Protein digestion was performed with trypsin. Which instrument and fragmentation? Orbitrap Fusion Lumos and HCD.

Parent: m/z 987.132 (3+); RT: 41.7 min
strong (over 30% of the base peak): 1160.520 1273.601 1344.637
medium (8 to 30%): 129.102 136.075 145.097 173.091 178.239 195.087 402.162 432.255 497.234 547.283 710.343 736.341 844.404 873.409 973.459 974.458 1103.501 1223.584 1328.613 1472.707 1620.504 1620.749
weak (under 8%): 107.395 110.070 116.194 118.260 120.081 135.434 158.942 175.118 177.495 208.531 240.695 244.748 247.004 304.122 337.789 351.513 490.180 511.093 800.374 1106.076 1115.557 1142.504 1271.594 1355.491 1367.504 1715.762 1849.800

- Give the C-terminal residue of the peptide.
  Arginine, i.e. R.

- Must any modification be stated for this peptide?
  Modifications to report: none.

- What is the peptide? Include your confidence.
  TANDITSVEKENNAQAIGETYYDLSGR, almost certain

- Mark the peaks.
  m/z 136.075: immonium Y
m/z 145.097: a2
m/z 173.091: b2
m/z 175.118: y1
m/z 402.162: b4
m/z 432.255: y4
m/z 497.234: b5-H2O
m/z 547.283: y5
m/z 710.343: y6
m/z 873.409: y7
m/z 974.458: y8
m/z 1103.501: y9
m/z 1142.504: y10-H2O
m/z 1160.520: y10
m/z 1273.601: y11
m/z 1328.613: y24-NH3++
m/z 1344.637: y12
m/z 1472.707: y13

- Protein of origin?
  Uncharacterized protein (CTM46_07725, A0A2D3LL98), residues 197 to 223 (shared; other genes: 10).

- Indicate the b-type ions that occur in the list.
  b2 and b4.

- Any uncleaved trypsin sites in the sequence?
  Yes: after K10 (1 in all).

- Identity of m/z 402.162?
  That's b4 at m/z 402.162, in other words the first 4 residues (TAND), charge 1+.